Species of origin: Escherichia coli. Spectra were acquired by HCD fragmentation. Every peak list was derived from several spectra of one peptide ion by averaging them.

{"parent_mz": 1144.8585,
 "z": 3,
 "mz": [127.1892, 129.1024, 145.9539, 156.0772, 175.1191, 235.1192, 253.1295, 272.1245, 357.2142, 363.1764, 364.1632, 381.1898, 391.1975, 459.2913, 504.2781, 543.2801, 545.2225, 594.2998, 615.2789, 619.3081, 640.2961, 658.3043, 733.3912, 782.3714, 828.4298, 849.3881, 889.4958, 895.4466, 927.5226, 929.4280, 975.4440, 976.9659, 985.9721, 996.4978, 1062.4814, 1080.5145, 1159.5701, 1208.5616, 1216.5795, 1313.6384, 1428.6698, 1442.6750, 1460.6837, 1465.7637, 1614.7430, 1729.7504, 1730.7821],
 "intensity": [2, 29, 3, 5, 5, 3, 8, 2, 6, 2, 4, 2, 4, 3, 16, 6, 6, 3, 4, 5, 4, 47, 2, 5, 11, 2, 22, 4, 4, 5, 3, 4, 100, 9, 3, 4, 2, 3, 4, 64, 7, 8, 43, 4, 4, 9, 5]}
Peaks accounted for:
m/z 175.1191: y(1)
m/z 391.1975: y(3)
m/z 504.2781: y(4)
m/z 619.3081: y(5)
m/z 782.3714: y(6)
m/z 895.4466: y(7)
m/z 996.4978: y(8)
m/z 1159.5701: y(9)
m/z 1216.5795: y(10)
m/z 1313.6384: y(11)
m/z 1428.6698: y(12)
m/z 1614.7430: y(14)
m/z 1729.7504: y(15)
m/z 929.4280: y(16)++
m/z 985.9721: y(17)++
m/z 976.9659: y(17)-H2O++
m/z 357.2142: int. LKD
m/z 1730.7821: y(15) isotope
Suggested sequence: PDEGIPAVC(gsh)FKLKDGEDPGYTLYDLSER [high]
PTMs: glutathionylation on C9 | Theoretical neutral mass: 3431.5537 Da | Explained intensity: 51% | Cleavages seen: 15 of 27 | Order not fixed by the main ion series: P1-K11, G15-E16, S26-E27